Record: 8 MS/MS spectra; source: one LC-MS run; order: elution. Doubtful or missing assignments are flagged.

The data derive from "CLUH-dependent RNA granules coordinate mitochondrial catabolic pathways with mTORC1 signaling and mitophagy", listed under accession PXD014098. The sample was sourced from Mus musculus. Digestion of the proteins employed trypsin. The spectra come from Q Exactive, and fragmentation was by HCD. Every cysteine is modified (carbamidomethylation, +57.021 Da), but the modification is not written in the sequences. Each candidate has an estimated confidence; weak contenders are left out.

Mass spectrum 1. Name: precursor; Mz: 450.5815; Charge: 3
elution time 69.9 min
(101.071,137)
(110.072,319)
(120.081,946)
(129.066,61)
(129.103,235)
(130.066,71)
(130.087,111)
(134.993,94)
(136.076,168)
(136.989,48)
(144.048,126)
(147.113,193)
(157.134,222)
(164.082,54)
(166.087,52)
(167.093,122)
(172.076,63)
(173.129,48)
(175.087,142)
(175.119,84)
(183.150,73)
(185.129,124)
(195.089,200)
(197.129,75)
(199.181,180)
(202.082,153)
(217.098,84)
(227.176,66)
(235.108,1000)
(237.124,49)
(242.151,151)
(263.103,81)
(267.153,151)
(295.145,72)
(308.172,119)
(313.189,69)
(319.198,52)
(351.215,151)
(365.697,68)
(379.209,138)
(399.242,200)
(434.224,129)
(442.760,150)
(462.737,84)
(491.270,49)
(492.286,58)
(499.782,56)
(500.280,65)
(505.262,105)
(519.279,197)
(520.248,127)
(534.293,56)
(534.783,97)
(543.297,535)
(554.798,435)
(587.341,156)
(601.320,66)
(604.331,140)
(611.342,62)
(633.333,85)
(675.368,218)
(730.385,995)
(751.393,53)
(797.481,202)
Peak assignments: 101.071 [a2+] | 110.072 [imm. H] | 129.066 [b2+] | 175.119 [y1+] | 202.082 [internal GGS] | 242.151 [b3+] | 308.172 [internal LGH] | 313.189 [b4+] | 365.697 [y8++] | 379.209 [internal ALGH] | 434.224 [y9++] | 462.737 [y10++] | 519.279 [y11++] | 520.248 [y6+] | 554.798 [y12++] | 611.342 [y13++] | 633.333 [y7+] | 675.368 [parent++] | 730.385 [y8+]
Best match: GAIALGHPLGGSGSR, probability 0.99

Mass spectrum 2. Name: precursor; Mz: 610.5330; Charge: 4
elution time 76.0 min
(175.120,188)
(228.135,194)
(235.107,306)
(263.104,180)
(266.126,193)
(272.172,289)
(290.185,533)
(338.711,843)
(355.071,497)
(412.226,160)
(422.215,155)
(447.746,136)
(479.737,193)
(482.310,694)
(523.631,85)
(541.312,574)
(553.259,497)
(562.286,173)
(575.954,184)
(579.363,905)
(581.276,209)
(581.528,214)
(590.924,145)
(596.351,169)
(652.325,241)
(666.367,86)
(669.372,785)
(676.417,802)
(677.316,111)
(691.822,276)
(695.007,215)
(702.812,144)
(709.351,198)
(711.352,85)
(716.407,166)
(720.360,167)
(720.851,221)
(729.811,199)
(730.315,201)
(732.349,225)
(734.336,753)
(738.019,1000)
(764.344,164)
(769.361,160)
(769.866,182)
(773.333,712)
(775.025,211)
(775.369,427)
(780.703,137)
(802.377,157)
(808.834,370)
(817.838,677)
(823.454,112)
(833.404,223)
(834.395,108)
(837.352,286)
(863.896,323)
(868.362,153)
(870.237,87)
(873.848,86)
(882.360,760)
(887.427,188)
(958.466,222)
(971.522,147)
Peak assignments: 175.120 [y1+] | 272.172 [y2+] | 290.185 [y5++] | 338.711 [y6++] | 412.226 [b8++] | 447.746 [b9++] | 482.310 [y4+] | 541.312 [b5+] | 579.363 [y5+] | 669.372 [b6+] | 676.417 [y6+] | 691.822 [b14++] | 729.811 [y13++] | 730.315 [y13++ M+1] | 773.333 [y14++] | 817.838 [b16++] | 837.352 [y16++] | 873.848 [b17-NH3++] | 882.360 [b17++]
Best match: IVRGDQPGASGDNDDDEPPPLPR, carrying a sodium ion in place of a proton (+21.982 Da) at an undetermined site, probability 0.90

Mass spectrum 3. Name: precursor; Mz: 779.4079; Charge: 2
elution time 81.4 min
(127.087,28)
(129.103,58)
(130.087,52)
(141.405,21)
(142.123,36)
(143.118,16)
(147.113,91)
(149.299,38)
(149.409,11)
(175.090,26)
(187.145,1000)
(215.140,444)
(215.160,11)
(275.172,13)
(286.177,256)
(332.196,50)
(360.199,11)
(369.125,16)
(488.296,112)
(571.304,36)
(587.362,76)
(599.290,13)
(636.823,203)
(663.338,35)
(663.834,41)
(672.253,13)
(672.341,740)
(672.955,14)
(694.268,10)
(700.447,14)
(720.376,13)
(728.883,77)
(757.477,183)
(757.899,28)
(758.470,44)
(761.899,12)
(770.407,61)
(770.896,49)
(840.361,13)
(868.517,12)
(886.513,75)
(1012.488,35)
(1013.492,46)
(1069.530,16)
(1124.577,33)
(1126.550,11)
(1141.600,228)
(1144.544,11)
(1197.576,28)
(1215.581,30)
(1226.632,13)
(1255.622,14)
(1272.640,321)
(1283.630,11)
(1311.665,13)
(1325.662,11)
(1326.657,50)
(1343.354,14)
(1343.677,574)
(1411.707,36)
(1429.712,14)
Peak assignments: 129.103 [y1-H2O+] | 130.087 [y1-NH3+] | 147.113 [y1+] | 187.145 [a2+] | 215.140 [b2+] | 275.172 [y2+] | 286.177 [b3+] | 332.196 [y3+] | 488.296 [y4+] | 571.304 [y11++] | 587.362 [y5+] | 636.823 [y12++] | 663.338 [y13-H2O++] | 663.834 [y13-NH3++] | 672.341 [y13++] | 700.447 [y6+] | 720.376 [y14-NH3++] | 728.883 [y14++] | 757.477 [y7+] | 770.407 [parent-H2O++] | 770.896 [parent-NH3++] | 840.361 [b9-H2O+] | 886.513 [y8+] | 1124.577 [y11-NH3+] | 1141.600 [y11+] | 1226.632 [b12+] | 1255.622 [y12-NH3+] | 1272.640 [y12+] | 1325.662 [y13-H2O+] | 1326.657 [y13-NH3+] | 1343.677 [y13+] | 1411.707 [b14+]
Best match: TIAMD[-18.0106]GTEGLVRGQK, probability 0.65 or TIAMDGT[-18.0106]EGLVRGQK, probability 0.20

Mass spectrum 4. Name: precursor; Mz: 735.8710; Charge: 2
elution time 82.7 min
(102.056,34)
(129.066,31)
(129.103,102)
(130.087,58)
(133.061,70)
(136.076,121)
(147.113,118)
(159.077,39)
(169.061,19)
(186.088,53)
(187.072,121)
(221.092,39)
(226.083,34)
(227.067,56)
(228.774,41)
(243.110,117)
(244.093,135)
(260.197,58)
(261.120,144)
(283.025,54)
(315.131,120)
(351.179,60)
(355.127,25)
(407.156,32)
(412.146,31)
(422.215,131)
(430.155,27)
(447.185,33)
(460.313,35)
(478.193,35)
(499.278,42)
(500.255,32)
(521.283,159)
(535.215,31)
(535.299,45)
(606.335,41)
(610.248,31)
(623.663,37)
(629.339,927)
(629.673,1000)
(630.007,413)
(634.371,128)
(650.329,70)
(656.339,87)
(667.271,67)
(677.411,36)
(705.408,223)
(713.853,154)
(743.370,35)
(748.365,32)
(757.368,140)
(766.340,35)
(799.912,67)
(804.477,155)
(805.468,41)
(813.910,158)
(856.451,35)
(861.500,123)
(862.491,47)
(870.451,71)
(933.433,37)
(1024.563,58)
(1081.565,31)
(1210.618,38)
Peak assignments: 102.056 [imm. E] | 133.061 [y1+] | 136.076 [imm. Y] | 243.110 [y2-H2O+] | 244.093 [y2-NH3+] | 261.120 [y2+] | 315.131 [internal GEQ] | 351.179 [b3+] | 407.156 [internal GYGE] | 422.215 [b4+] | 430.155 [y4-NH3+] | 447.185 [y4+] | 478.193 [internal YGEQ] | 521.283 [b5+] | 610.248 [y5+] | 634.371 [b6+] | 667.271 [y6+] | 677.411 [a7+] | 705.408 [b7+] | 766.340 [y7+] | 804.477 [b8+] | 861.500 [b9+] | 933.433 [y9-NH3+] | 1024.563 [b10+] | 1210.618 [b12+]
Best match: VNHAVLAVGYGEQN, probability 0.99

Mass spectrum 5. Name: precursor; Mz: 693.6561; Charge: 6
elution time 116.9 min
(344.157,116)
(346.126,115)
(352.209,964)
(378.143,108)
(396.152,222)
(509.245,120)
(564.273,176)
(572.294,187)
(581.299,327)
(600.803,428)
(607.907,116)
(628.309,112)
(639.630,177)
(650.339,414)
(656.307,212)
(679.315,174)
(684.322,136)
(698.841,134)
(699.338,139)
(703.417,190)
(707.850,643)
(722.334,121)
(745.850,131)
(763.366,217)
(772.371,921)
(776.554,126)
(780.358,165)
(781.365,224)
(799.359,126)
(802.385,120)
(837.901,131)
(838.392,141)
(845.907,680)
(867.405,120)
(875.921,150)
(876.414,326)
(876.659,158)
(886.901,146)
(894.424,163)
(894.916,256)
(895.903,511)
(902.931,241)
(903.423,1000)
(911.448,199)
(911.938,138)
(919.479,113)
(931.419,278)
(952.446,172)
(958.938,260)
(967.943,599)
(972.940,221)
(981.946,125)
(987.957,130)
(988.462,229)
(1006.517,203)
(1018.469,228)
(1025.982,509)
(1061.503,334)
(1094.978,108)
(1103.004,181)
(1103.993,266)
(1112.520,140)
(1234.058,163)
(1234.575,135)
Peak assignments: 346.126 [internal TEN[+0.9840]] | 352.209 [y6++] | 378.143 [internal EEH-H2O] | 396.152 [internal EEH] | 564.273 [y15+++] | 572.294 [y10++] | 600.803 [y11++] | 628.309 [a5+] | 650.339 [y12++] | 656.307 [b5+] | 679.315 [y18+++] | 684.322 [b19+++] | 698.841 [y13-H2O++] | 699.338 [y13-NH3++] | 703.417 [y6+] | 707.850 [y13++] | 763.366 [y14-H2O++] | 772.371 [y14++] | 845.907 [y15++] | 867.405 [b8+] | 875.921 [b15++] | 894.424 [y16-H2O++] | 894.916 [y16-NH3++] | 902.931 [b16-NH3++] | 903.423 [y16++] | 911.448 [b16++] | 919.479 [y8+] | 958.938 [y17-H2O++] | 967.943 [y17++] | 1006.517 [y9+] | 1018.469 [y18++] | 1025.982 [b19++] | 1061.503 [b20++] | 1103.004 [b21-H2O++] | 1234.058 [b23++]
Best match: FLEEHPGGEEVLREQAGGDATEN[+0.9840]FEDVGHSTDARELSK, probability 0.90

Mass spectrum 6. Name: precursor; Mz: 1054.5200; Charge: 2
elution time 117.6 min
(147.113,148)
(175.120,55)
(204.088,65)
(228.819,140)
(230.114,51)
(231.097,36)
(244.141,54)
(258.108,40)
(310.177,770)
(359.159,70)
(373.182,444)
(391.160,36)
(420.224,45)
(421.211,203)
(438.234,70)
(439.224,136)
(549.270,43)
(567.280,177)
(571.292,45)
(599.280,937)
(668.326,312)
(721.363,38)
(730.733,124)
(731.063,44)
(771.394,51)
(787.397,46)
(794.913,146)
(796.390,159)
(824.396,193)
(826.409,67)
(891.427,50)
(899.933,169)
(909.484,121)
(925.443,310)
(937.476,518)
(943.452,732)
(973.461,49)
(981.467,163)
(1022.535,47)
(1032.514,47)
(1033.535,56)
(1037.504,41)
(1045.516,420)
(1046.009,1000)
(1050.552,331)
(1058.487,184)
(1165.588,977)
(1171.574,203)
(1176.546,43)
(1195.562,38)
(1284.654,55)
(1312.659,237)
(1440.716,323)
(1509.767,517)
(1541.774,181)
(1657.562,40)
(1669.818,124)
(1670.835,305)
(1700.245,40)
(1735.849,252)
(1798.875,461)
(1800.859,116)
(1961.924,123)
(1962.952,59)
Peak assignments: 147.113 [y1+] | 230.114 [internal QT] | 231.097 [internal TQ[+0.9840]] | 244.141 [b2+] | 258.108 [internal Q[+0.9840]Q] | 310.177 [y2+] | 359.159 [internal QTQ[+0.9840]] | 373.182 [b3+] | 391.160 [internal DFQ] | 420.224 [y3-H2O+] | 421.211 [y3-NH3+] | 438.234 [y3+] | 549.270 [y4-H2O+] | 567.280 [y4+] | 599.280 [b5+] | 668.326 [y5+] | 771.394 [b13++] | 796.390 [y6+] | 824.396 [b7+] | 891.427 [b15-NH3++] | 899.933 [b15++] | 909.484 [a8+] | 925.443 [y7-H2O+] | 937.476 [b8+] | 943.452 [y7+] | 981.467 [b16++] | 1033.535 [b9-NH3+] | 1045.516 [parent-H2O++] | 1046.009 [parent-NH3++] | 1050.552 [b9+] | 1058.487 [y8+] | 1165.588 [b10+] | 1171.574 [y9+] | 1284.654 [y10+] | 1312.659 [b11+] | 1440.716 [b12+] | 1509.767 [y12+] | 1541.774 [b13+] | 1670.835 [b14+] | 1735.849 [y14+] | 1798.875 [b15+] | 1961.924 [b16+]
Best match: RSEPEPQILDFQTQ[+0.9840]QYK, probability 0.50 or RSEPEPQILDFQTQQ[+0.9840]YK, probability 0.50

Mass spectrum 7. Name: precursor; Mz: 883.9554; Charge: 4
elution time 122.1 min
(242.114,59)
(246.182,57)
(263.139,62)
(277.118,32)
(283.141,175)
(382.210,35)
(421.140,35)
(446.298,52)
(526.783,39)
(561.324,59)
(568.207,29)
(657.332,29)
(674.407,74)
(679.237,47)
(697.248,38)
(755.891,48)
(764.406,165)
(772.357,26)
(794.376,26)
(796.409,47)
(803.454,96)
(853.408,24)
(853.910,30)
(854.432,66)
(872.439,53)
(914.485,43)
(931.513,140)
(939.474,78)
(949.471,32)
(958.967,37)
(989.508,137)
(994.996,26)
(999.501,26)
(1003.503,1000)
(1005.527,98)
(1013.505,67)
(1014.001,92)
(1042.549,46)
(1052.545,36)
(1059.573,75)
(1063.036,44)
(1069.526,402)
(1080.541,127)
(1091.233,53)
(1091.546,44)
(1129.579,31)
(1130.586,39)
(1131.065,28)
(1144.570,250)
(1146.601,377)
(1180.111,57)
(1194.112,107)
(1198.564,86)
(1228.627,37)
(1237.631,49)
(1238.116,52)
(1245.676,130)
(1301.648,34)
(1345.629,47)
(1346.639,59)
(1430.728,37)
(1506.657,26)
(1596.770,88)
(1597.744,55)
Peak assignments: 246.182 [y2+] | 263.139 [b2+] | 283.141 [internal GQP] | 382.210 [internal PGQV] | 446.298 [y4+] | 561.324 [y5+] | 674.407 [y6+] | 755.891 [y14-NH3++] | 764.406 [y14++] | 796.409 [b23+++] | 803.454 [y7+] | 854.432 [b16++] | 914.485 [y8-NH3+] | 931.513 [y8+] | 939.474 [b18++] | 994.996 [b19-NH3++] | 1003.503 [b19++] | 1042.549 [y9-NH3+] | 1059.573 [y9+] | 1080.541 [b21++] | 1129.579 [b32+++] | 1144.570 [b22++] | 1146.601 [y10+] | 1194.112 [b23++] | 1237.631 [b24++] | 1245.676 [y11+] | 1301.648 [b25++]
Best match: YVSSLTEEISRRGAGTP[+15.9949]GQPGQVSQQELDTVVK, probability 0.70 or none of these, probability 0.30

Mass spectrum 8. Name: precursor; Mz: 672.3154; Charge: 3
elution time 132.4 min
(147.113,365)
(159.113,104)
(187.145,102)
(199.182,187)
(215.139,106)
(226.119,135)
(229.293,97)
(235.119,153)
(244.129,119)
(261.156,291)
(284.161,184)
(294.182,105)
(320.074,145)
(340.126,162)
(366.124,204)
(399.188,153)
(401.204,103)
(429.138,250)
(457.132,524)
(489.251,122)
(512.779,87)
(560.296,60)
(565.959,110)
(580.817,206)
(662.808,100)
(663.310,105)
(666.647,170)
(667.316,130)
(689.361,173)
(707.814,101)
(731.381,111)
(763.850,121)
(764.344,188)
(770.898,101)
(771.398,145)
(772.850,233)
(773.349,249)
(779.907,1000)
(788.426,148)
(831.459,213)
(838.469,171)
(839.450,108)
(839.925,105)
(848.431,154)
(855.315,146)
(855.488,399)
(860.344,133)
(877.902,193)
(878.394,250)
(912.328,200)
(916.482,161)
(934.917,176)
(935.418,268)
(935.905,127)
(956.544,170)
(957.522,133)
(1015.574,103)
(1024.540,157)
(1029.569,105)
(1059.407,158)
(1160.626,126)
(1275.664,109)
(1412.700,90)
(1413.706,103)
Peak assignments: 147.113 [y1+] | 235.119 [internal HP] | 244.129 [y2-NH3+] | 261.156 [y2+] | 284.161 [internal PSV] | 320.074 [b2+] | 399.188 [internal PSVD] | 429.138 [a3+] | 457.132 [b3+] | 489.251 [y4+] | 565.959 [y15+++] | 580.817 [y10++] | 666.647 [parent-NH3+++] | 731.381 [y13++] | 763.850 [b13++] | 770.898 [y14-H2O++] | 771.398 [y14-NH3++] | 779.907 [y14++] | 838.469 [y7-NH3+] | 839.925 [y15-NH3++] | 848.431 [y15++] | 855.315 [b7+] | 855.488 [y7+] | 877.902 [b15++] | 912.328 [b8+] | 934.917 [b16++] | 935.418 [b16++ M+1] | 956.544 [y8+] | 1059.407 [b9+] | 1160.626 [y10+] | 1275.664 [y11+]
Best match: [+27.9949]-MCHPSVDGFTPRLPMNK, probability 0.85 or none of these, probability 0.15